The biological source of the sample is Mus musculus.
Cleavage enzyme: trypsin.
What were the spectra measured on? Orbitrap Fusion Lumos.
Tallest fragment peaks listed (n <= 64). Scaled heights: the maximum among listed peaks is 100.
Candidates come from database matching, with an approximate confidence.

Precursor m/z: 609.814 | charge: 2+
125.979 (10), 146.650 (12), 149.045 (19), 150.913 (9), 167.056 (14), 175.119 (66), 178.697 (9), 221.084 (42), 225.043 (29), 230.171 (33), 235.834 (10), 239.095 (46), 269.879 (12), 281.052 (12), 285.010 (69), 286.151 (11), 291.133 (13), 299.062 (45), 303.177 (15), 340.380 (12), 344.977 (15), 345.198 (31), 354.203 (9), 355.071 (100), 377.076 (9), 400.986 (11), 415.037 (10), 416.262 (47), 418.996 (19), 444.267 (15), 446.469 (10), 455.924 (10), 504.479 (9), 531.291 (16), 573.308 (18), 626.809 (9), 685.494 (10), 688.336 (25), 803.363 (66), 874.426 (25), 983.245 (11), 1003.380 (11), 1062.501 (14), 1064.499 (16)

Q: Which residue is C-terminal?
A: R, arginine.

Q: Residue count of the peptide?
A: Residues: 8.

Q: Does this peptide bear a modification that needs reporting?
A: Yes. Modification entry: a TMT 6/10/11-plex tag on the N-terminus.

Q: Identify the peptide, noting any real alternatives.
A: [TMT6plex]-DVEDDLQR (prob. 99%)

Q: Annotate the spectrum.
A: y1 at 175.119, cleaved tag at 230.171, y2-17 at 286.151, y2 at 303.177, b1 at 345.198, y3 at 416.262, b2 at 444.267, y4 at 531.291, b3 at 573.308, b4 at 688.336, b5 at 803.363, y7 at 874.426

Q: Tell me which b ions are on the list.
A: b1, b2, b3, b4 and b5.

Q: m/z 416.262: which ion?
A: The peak at m/z 416.262 comes from y3, that is, the last 3 residues (LQR), charge 1+.